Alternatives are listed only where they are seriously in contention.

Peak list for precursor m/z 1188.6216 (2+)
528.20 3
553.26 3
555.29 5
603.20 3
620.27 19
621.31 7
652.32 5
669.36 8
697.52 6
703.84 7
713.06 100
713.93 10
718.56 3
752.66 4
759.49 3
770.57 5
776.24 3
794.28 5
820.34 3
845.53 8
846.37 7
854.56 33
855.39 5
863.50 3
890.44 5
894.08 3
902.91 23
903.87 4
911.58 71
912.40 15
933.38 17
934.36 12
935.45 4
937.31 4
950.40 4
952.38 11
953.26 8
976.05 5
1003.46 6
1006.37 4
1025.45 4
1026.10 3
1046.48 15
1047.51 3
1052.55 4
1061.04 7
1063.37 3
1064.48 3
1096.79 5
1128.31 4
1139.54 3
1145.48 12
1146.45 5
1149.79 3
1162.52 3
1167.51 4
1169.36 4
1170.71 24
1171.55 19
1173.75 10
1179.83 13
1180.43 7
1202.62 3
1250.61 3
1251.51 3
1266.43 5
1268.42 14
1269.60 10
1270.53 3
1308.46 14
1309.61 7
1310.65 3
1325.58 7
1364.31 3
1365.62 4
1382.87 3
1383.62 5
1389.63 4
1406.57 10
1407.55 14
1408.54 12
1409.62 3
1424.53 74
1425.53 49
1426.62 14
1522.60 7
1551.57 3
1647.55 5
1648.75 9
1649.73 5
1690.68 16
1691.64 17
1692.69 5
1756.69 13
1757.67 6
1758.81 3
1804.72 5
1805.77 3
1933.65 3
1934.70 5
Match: AIAAVENPADVYVISSRPYGQR
Confidence: 99%
Other contenders: n/a
Error: +2.2 ppm
Bond coverage: 10 of 21
From protein: Small ribosomal subunit protein uS2 (BEMITA_LOCUS2272, A0A9P0EX93)
Order taken from the database: A1-E6, P8-D10, P18-R22
Marked peaks:
m/z 555.29: b6
m/z 603.20: y5-NH3
m/z 620.27: y5
m/z 621.31: y5+i
m/z 652.32: b7-NH3
m/z 669.36: b7
m/z 713.06: y12²⁺
m/z 776.24: y6
m/z 820.34: b9-NH3
m/z 854.56: y15²⁺
m/z 863.50: y7
m/z 911.58: y16²⁺
m/z 933.38: y8-NH3
m/z 950.40: y8
m/z 952.38: b10
m/z 953.26: b10+i
m/z 1046.48: y9-NH3
m/z 1047.51: y9-NH3+i
m/z 1063.37: y9
m/z 1145.48: y10-NH3
m/z 1146.45: y10-NH3+i
m/z 1162.52: y10
m/z 1179.83: p-H2O²⁺
m/z 1308.46: y11-NH3
m/z 1309.61: y11-NH3+i
m/z 1325.58: y11
m/z 1406.57: y12-H2O
m/z 1407.55: y12-NH3
m/z 1424.53: y12
m/z 1425.53: y12+i
m/z 1522.60: y13-NH3
m/z 1690.68: y15-NH3
m/z 1691.64: y15-NH3+i
m/z 1756.69: b17
m/z 1757.67: b17+i
m/z 1804.72: y16-NH3
m/z 1805.77: y16-NH3+i

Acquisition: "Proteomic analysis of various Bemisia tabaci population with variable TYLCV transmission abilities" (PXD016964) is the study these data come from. Sampled organism(s): Bemisia tabaci. Sample details: material: whole adult insects; medium: cotton seedlings. Digestion: trypsin. The instrument in this experiment was LTQ Orbitrap Velos. The fragment scans are low resolution (about ±0.5 m/z).